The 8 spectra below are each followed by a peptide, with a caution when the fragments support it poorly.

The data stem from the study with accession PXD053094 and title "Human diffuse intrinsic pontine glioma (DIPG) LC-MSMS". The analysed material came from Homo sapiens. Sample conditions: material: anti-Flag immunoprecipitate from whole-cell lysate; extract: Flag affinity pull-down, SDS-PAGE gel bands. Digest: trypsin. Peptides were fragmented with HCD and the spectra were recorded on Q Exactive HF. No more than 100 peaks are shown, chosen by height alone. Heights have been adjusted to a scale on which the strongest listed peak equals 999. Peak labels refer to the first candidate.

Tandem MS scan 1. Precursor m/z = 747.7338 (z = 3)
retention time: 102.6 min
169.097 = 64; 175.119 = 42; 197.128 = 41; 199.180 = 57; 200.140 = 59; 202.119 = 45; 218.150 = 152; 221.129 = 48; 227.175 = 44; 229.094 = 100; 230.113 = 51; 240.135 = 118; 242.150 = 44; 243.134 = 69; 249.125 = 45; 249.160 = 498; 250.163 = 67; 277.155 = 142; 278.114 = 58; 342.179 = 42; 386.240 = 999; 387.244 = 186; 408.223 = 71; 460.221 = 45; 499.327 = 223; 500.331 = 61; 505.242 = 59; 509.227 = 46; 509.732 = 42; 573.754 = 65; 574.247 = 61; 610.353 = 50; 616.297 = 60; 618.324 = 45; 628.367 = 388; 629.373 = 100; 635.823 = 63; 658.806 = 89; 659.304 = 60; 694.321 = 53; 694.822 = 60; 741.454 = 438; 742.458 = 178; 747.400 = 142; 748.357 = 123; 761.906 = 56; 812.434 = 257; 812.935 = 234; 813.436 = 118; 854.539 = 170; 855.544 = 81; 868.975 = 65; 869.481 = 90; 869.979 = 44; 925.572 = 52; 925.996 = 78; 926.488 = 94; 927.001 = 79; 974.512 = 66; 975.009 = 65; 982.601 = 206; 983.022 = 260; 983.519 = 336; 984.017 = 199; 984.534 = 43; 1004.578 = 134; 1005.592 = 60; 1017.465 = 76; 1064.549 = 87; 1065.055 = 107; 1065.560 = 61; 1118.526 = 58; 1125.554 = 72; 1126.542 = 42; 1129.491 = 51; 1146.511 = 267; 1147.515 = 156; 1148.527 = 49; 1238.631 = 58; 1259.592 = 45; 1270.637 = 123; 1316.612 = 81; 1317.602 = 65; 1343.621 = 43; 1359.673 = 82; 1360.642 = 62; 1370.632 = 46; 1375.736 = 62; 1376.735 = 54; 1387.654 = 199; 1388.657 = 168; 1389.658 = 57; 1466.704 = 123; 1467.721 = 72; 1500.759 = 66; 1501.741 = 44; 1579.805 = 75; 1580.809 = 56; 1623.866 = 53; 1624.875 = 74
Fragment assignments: int PA 169.097, int LL-CO 199.180, y2-H2O 200.140, y2 218.150, int TF-CO 221.129, int LL 227.175, int NN 229.094, int PAA 240.135, int LGA 242.150, int EL 243.134, int TF 249.125, a2 249.160, a2 iso1 250.163, b2 277.155, int YN 278.114, int NNI 342.179, y4 386.240, y4 iso1 387.244, y5 499.327, y5 iso1 500.331, b4 505.242, y6-H2O 610.353, b5 618.324, y6 628.367, y6 iso1 629.373, y7 741.454, y7 iso1 742.458, y14(2+) 761.906, y15(2+) 812.434, y15(2+) iso1 812.935, y15(2+) iso2 813.436, y8 854.539, y8 iso1 855.544, y16(2+) 868.975, y16(2+) iso1 869.481, y16(2+) iso2 869.979, y9 925.572, y17(2+) 925.996, y18-NH3(2+) 974.512, y18-NH3(2+) iso1 975.009, y10 982.601, y18(2+) 983.022, y18(2+) iso1 983.519, y18(2+) iso2 984.017, b8 1017.465, y19(2+) 1064.549, y19(2+) iso1 1065.055, y19(2+) iso2 1065.560, b9-NH3 1129.491, b9 1146.511, b9 iso1 1147.515, b9 iso2 1148.527, b10 1259.592, b11 1316.612, b12-NH3 1370.632, y13 1375.736, y13 iso1 1376.735, b12 1387.654, b12 iso1 1388.657, b12 iso2 1389.658, y15 1623.866, y15 iso1 1624.875
Peptide matches: {"LYNNITFEELGALLEIPAAK with a sodium ion in place of a proton (+21.982 Da); the site is not settled": "90%"}
Source protein: COP9 signalosome complex subunit 4 (COPS4, Q9BT78); Protein positions: 315-334; Protein's organism: Homo sapiens

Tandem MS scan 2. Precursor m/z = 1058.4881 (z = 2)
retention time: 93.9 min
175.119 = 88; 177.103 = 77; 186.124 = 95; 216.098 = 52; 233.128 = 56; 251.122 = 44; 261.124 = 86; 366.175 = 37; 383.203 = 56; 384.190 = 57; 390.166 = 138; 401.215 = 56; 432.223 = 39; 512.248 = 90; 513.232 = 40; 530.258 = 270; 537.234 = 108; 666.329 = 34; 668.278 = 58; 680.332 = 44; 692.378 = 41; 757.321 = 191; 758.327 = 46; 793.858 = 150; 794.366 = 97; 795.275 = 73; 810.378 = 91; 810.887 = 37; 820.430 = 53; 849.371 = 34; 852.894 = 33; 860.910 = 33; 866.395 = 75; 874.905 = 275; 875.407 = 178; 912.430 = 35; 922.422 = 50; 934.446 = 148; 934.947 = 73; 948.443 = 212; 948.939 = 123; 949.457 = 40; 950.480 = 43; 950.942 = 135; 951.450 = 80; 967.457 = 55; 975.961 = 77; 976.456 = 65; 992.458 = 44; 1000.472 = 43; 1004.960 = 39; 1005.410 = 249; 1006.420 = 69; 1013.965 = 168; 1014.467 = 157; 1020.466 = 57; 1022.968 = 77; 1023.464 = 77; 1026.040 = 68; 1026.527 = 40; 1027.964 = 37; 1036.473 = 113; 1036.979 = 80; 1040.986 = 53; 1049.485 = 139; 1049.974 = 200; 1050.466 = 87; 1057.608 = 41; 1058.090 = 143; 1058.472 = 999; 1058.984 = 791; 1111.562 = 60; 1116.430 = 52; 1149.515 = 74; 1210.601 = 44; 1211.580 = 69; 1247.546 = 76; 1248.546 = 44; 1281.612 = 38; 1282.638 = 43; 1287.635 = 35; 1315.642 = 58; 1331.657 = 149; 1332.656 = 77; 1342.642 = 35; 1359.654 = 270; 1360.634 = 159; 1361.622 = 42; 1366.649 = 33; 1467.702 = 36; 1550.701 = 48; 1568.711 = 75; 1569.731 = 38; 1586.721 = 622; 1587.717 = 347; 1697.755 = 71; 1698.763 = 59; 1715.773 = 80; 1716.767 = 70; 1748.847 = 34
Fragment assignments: int GK 186.124, b2 216.098, int PY-CO 233.128, int PY 261.124, b4-H2O 383.203, b4-NH3 384.190, int PYE 390.166, b4 401.215, b5-H2O 512.248, b5-NH3 513.232, b5 530.258, int PYEF 537.234, int PYEFM 668.278, b12(2+) 680.332, y6 757.321, y6 iso1 758.327, b14(2+) 810.378, b15-NH3(2+) 866.395, b15(2+) 874.905, b15(2+) iso1 875.407, y15(2+) 922.422, b16(2+) 948.443, b16(2+) iso1 948.939, y16(2+) 950.942, y16(2+) iso1 951.450, y8 967.457, b17-H2O(2+) 1004.960, b17(2+) 1013.965, b17(2+) iso1 1014.467, prec-H2O(2+) 1049.485, prec-NH3(2+) 1049.974, y9-H2O 1116.430, b10 1149.515, y10 1247.546, y10 iso1 1248.546, a12 1331.657, a12 iso1 1332.656, b12-NH3 1342.642, b12 1359.654, y11 1360.634, y13-H2O 1568.711, y13 1586.721, y13 iso1 1587.717, y14-H2O 1697.755, y14-H2O iso1 1698.763, y14 1715.773, y14 iso1 1716.767
Peptide matches: {"TNGKEPELLEPIPYEFMA plus a calcium ion in place of two protons (+37.947 Da), site not determined": "90%"}
Source protein: Large ribosomal subunit protein eL21 (RPL21, P46778); Protein positions: 143-160; Protein's organism: Homo sapiens

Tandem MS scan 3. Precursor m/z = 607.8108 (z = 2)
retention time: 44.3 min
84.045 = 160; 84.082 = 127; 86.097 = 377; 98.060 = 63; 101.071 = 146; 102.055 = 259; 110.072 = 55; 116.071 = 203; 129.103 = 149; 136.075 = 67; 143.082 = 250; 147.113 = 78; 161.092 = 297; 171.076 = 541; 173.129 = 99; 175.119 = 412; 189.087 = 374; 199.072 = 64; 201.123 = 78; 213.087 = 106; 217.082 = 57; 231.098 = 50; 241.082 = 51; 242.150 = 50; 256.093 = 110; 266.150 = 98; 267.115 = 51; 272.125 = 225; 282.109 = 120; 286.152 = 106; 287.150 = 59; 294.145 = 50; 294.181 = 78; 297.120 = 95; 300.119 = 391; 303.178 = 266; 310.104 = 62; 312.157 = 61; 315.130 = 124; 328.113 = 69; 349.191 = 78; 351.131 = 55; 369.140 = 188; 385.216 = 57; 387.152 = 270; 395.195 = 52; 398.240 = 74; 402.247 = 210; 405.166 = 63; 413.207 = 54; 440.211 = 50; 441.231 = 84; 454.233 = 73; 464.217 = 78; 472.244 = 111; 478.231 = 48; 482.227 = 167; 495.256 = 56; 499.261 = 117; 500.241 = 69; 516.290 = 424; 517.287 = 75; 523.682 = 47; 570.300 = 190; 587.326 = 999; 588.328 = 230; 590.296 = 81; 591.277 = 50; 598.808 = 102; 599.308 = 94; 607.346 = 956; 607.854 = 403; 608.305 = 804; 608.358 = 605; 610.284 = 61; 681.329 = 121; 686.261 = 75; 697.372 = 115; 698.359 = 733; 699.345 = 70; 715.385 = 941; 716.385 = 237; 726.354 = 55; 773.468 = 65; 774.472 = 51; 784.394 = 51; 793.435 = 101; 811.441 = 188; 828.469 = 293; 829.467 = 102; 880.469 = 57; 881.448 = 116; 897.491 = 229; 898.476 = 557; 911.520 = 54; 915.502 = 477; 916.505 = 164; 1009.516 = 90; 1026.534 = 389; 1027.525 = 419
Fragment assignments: imm. Q-NH3 84.045, imm. L/I 86.097, imm. Q 101.071, a2 161.092, b2-H2O 171.076, int SL-CO 173.129, y1 175.119, b2 189.087, int E(-18.01)S 199.072, int SL 201.123, int TE(-18.01) 213.087, int LQ 242.150, a3 272.125, b3-H2O 282.109, y2-NH3 286.152, int E(-18.01)SL-H2O 294.145, b3 300.119, y2 303.178, int E(-18.01)SL 312.157, b4-H2O 369.140, y3-NH3 385.216, b4 387.152, y3 402.247, int TE(-18.01)SL 413.207, int E(-18.01)SLQ 440.211, a5 472.244, b5-H2O 482.227, y4-NH3 499.261, b5 500.241, y4 516.290, y5-NH3 570.300, y5 587.326, y5 iso1 588.328, prec-H2O(2+) 598.808, prec-H2O(2+) iso1 599.308, b6-H2O 610.284, y6-NH3 698.359, y6 715.385, y6 iso1 716.385, y7-NH3 811.441, y7 828.469, y7 iso1 829.467, y8-H2O 897.491, y8-NH3 898.476, y8 915.502, y8 iso1 916.505, y9-NH3 1009.516, y9 1026.534
Peptide matches: {"STE(-18.01)SLQANVQR": "75%", "ST(-18.01)ESLQANVQR": "5%"}
The fragments leave the site open.

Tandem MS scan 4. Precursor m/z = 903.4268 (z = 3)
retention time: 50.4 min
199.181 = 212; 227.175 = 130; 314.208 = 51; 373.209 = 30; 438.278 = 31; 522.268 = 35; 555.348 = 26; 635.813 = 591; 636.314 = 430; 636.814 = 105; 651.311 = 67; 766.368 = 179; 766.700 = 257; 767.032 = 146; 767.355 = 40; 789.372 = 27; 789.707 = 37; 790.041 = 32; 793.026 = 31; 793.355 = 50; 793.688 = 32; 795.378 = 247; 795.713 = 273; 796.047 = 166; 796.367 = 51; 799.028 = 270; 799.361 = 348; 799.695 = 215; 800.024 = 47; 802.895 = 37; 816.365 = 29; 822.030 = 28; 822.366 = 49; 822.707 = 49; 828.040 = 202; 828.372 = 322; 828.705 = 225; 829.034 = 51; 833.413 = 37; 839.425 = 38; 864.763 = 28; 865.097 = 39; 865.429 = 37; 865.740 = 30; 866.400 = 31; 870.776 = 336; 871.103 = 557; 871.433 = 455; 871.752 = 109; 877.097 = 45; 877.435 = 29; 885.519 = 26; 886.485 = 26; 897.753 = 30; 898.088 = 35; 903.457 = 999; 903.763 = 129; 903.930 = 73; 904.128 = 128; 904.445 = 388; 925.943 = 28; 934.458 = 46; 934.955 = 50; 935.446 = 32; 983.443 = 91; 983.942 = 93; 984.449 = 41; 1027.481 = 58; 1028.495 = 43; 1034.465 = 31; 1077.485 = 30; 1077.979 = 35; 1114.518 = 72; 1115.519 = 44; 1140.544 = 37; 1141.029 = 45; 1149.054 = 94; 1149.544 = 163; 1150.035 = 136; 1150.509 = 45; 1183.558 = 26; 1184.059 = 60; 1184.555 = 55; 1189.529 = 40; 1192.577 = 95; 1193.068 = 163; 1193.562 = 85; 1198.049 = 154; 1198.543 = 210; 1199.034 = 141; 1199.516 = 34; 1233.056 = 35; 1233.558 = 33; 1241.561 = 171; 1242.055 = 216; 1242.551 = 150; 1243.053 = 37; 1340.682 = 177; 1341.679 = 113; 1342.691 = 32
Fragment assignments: a2 199.181, b2 227.175, b3 314.208, y4 522.268, y11(2+) 635.813, y11(2+) iso1 636.314, y11(2+) iso2 636.814, y5 651.311, y22(3+) 799.028, y22(3+) iso1 799.361, y22(3+) iso2 799.695, y22(3+) iso3 800.024, y23(3+) 828.040, y23(3+) iso1 828.372, y23(3+) iso2 828.705, y23(3+) iso3 829.034, prec-H3PO4(3+) 870.776, prec-H3PO4(3+) iso1 871.103, prec-H3PO4(3+) iso2 871.433, y17-H3PO4(2+) 934.458, y17-H3PO4(2+) iso1 934.955, y17(2+) 983.443, y17(2+) iso1 983.942, y17(2+) iso2 984.449, y19(2+) 1077.485, y19(2+) iso1 1077.979, y22-H3PO4(2+) 1149.054, y22-NH3(2+) 1189.529, y23-H3PO4(2+) 1192.577, y23-H3PO4(2+) iso1 1193.068, y23-H3PO4(2+) iso2 1193.562, y22(2+) 1198.049, y22(2+) iso1 1198.543, y23(2+) 1241.561, y23(2+) iso1 1242.055, y23(2+) iso2 1242.551, y23(2+) iso3 1243.053, b14-H3PO4 1340.682, b14-H3PO4 iso1 1341.679, b14-H3PO4 iso2 1342.691
Peptide matches: {"IISPGSSTPSSTRS(+79.97)PPPGRDESYPR": "70%", "IISPGSSTPSS(+79.97)TRSPPPGRDESYPR": "15%", "IISPGSSTPSST(+79.97)RSPPPGRDESYPR": "5%"}
The fragments leave the site open.
Source protein: Regulation of nuclear pre-mRNA domain-containing protein 2 (RPRD2, Q5VT52); Protein positions: 756-780; Protein's organism: Homo sapiens

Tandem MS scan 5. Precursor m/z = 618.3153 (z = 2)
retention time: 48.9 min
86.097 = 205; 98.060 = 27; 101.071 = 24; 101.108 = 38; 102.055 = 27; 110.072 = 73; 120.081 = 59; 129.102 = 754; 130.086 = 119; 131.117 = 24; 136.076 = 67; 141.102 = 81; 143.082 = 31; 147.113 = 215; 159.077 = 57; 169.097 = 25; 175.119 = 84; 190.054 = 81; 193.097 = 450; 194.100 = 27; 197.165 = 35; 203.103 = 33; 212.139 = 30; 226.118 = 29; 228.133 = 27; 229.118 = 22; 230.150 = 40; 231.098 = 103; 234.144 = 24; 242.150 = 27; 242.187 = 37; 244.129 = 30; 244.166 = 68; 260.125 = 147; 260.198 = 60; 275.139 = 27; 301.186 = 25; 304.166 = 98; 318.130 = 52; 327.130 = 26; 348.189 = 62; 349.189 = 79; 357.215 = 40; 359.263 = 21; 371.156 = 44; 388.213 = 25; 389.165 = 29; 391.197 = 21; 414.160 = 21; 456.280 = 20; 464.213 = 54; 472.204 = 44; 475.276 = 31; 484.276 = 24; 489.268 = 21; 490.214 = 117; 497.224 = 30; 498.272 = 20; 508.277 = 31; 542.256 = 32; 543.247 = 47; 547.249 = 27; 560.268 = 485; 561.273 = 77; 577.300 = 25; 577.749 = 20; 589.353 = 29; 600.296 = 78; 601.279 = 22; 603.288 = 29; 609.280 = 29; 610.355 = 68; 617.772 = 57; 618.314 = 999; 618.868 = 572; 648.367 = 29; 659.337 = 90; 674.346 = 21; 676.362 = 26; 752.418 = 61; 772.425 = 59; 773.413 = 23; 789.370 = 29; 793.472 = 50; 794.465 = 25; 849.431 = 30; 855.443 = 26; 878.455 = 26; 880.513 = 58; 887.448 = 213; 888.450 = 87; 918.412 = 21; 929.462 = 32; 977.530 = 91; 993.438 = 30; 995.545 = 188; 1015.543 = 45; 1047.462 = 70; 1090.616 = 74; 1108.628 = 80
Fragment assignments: imm. L/I 86.097, imm. K 101.108, y1-H2O 129.102, y1-NH3 130.086, imm. Y 136.076, y1 147.113, a1 193.097, a1 iso1 194.100, y2 234.144, int PDN 327.130, y3 348.189, b2 349.189, int KDL 357.215, int PDNS 414.160, int KDLV 456.280, b3 464.213, y9(2+) 508.277, y5-H2O 542.256, y5-NH3 543.247, y5 560.268, y5 iso1 561.273, b4 577.300, prec(2+) 618.314, y6 659.337, b5 676.362, y7 772.425, b6 773.413, y8 887.448, y8 iso1 888.450, y9 1015.543
Peptide matches: {"(+57.02)-YKDLVPDNSK": "90%"}
Molecular formula: C54H86N14O19; Calculated mass: 1234.6194 Da; Precursor mass error: -2.7 ppm; Source protein: RNA transcription, translation and transport factor protein (RTRAF, Q9Y224); Protein positions: 99-108; Protein's organism: Homo sapiens

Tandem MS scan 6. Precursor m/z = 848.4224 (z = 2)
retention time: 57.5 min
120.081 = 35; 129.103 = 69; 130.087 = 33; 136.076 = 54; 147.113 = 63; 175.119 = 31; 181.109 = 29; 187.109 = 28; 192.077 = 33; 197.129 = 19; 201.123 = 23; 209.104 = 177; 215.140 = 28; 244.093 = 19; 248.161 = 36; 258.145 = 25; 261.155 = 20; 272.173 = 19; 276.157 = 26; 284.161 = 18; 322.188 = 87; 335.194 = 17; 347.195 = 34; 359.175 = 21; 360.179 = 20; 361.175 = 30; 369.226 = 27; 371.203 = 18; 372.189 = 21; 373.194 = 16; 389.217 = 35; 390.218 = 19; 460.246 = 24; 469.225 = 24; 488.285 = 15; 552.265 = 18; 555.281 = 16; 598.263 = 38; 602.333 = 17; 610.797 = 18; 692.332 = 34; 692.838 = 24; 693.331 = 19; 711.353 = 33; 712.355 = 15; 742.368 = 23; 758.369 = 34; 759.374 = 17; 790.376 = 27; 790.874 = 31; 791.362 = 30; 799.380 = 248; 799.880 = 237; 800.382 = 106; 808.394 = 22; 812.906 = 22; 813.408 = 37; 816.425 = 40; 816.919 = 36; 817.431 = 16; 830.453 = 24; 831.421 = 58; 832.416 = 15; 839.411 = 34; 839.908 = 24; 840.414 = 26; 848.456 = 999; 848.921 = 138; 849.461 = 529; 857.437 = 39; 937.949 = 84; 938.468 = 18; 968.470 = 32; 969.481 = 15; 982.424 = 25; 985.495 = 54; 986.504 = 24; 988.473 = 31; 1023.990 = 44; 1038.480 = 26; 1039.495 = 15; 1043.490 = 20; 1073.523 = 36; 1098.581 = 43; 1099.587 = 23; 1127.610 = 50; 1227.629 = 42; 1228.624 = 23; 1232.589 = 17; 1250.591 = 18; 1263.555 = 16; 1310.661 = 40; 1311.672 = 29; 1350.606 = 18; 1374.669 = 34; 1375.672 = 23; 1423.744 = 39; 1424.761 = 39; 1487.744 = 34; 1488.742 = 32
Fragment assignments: y1-H2O 129.103, y1-NH3 130.087, y1 147.113, a2 181.109, b2 209.104, y2-H2O 258.145, y2 276.157, b3 322.188, y3 347.195, b4 469.225, b5 598.263, b6 711.353, b6 iso1 712.355, y8 758.369, y8 iso1 759.374, y15(2+) 812.906, y15(2+) iso1 813.408, prec-CH4SO(2+) 816.425, b7 839.411, b7 iso1 840.414, y9 857.437, b8 938.468, y10-NH3 968.470, y10-NH3 iso1 969.481, y10 985.495, y10 iso1 986.504, y11 1098.581, y11 iso1 1099.587, y12 1227.629, y12 iso1 1228.624, b12-H2O 1232.589, b12 1250.591, y13-CH4SO 1310.661, y13-CH4SO iso1 1311.672, y13 1374.669, y13 iso1 1375.672, y14-CH4SO 1423.744, y14 1487.744, y14 iso1 1488.742
Peptide matches: {"AHLM(+15.99)EIQVN(-17.03)GGTVAEK": "70%"}

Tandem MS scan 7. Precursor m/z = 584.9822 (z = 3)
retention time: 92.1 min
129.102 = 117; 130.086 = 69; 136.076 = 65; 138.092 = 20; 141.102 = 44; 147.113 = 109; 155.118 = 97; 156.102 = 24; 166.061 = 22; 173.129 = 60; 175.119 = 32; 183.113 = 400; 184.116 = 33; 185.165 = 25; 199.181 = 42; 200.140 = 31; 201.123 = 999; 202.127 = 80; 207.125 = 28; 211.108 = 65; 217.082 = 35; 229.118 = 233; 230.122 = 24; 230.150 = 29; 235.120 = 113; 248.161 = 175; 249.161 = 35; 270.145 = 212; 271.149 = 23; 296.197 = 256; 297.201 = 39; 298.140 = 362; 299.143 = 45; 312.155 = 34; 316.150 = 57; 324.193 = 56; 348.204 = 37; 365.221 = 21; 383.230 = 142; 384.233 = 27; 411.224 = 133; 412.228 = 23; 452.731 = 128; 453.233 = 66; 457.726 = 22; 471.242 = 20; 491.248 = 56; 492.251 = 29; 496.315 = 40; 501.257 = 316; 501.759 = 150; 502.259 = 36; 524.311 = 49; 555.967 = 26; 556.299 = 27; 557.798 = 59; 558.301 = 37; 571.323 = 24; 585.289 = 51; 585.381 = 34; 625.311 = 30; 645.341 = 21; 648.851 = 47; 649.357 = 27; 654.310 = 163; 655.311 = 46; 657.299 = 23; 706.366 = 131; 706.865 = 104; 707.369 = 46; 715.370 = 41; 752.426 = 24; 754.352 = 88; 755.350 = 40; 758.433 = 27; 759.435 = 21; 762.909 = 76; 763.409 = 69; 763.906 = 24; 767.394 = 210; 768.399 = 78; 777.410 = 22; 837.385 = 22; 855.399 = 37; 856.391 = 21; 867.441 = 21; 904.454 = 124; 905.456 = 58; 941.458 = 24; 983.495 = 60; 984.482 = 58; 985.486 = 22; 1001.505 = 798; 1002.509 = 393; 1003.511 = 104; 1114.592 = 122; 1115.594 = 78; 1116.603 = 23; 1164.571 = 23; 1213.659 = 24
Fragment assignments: y1-H2O 129.102, y1-NH3 130.086, imm. Y 136.076, y1 147.113, int T(-18.01)V-CO 155.118, int T(-18.01)V 183.113, int T(-18.01)V iso1 184.116, a2 201.123, a2 iso1 202.127, int PH-CO 207.125, b2-H2O 211.108, b2 229.118, b2 iso1 230.122, y2-H2O 230.150, int PH 235.120, y2 248.161, y2 iso1 249.161, int T(-18.01)VL 296.197, int T(-18.01)VL iso1 297.201, int DT(-18.01)V 298.140, int DT(-18.01)V iso1 299.143, int LDT(-18.01) 312.155, b3-H2O 324.193, int LPH 348.204, int LDT(-18.01)V 411.224, int LDT(-18.01)V iso1 412.228, y7(2+) 452.731, y7(2+) iso1 453.233, y4 491.248, y4 iso1 492.251, y8(2+) 501.257, y8(2+) iso1 501.759, y8(2+) iso2 502.259, y9(2+) 557.798, y9(2+) iso1 558.301, int PHLYN 625.311, y11(2+) 648.851, y11(2+) iso1 649.357, y5 654.310, y5 iso1 655.311, y12(2+) 706.366, y12(2+) iso1 706.865, y12(2+) iso2 707.369, b7 752.426, int PHLYNE 754.352, int PHLYNE iso1 755.350, y13(2+) 762.909, y13(2+) iso1 763.409, y13(2+) iso2 763.906, y6 767.394, y6 iso1 768.399, y7 904.454, y7 iso1 905.456, y8-H2O 983.495, y8-NH3 984.482, y8-NH3 iso1 985.486, y8 1001.505, y8 iso1 1002.509, y8 iso2 1003.511, y9 1114.592, y9 iso1 1115.594, y9 iso2 1116.603, y10 1213.659
Peptide matches: {"DLLDT(-18.01)VLPHLYNETK": "45%", "DLLD(-18.01)TVLPHLYNETK": "45%"}
The fragments leave the site open.
Source protein: Cullin-associated NEDD8-dissociated protein 1 (CAND1, Q86VP6); Protein positions: 1043-1057; Protein's organism: Homo sapiens

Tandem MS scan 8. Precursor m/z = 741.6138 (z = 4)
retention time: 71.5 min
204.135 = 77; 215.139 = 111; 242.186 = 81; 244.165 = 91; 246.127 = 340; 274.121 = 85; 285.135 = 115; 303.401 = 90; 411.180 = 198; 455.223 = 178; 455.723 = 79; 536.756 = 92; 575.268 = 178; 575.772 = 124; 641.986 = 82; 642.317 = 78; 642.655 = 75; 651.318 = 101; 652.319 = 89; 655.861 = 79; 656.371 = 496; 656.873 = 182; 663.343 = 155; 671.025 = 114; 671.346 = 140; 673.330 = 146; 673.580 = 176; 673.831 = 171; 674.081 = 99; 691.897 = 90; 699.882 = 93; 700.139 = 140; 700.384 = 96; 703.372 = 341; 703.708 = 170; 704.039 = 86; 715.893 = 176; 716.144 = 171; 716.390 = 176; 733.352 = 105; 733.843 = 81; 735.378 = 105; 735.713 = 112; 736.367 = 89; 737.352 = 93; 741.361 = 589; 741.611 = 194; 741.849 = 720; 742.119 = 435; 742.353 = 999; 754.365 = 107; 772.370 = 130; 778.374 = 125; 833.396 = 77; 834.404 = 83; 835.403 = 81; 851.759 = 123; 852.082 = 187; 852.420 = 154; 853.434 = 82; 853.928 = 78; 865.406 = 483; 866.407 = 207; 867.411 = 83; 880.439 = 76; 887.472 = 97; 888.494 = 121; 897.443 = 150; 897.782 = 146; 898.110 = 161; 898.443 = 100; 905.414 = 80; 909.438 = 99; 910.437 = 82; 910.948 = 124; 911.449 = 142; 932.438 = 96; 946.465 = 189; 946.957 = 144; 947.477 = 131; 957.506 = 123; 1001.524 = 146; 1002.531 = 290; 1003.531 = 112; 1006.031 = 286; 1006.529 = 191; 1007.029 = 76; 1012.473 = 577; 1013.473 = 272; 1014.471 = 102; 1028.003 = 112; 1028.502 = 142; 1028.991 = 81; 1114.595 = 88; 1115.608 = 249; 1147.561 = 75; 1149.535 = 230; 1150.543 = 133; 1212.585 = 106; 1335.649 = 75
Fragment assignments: int LT 215.139, int KI 242.186, y2 244.165, a2 246.127, b2 274.121, int HF 285.135, b3 411.180, b7(2+) 455.223, b7(2+) iso1 455.723, b8(2+) 536.756, y10(2+) 575.268, y10(2+) iso1 575.772, b16(3+) 651.318, y6 663.343, b5 671.346, y23(4+) 673.330, y23(4+) iso1 673.580, y23(4+) iso2 673.831, y23(4+) iso3 674.081, prec-NH3(4+) 737.352, prec(4+) 741.611, b6-H2O 754.365, b6 772.370, y7 778.374, y22(3+) 851.759, y15(2+) 853.434, y15(2+) iso1 853.928, y8 865.406, y8 iso1 866.407, y8 iso2 867.411, y23(3+) 897.443, y23(3+) iso1 897.782, y23(3+) iso2 898.110, y23(3+) iso3 898.443, b7 909.438, b7 iso1 910.437, y16(2+) 910.948, y16(2+) iso1 911.449, y17(2+) 946.465, y9 1012.473, y9 iso1 1013.473, y9 iso2 1014.471, y18(2+) 1028.003, y18(2+) iso1 1028.502, y10 1149.535, y10 iso1 1150.543, y12 1335.649
Peptide matches: {"(+43.01)-MVHFLTHYADKIESVHFSDQFSGPK": "70%"}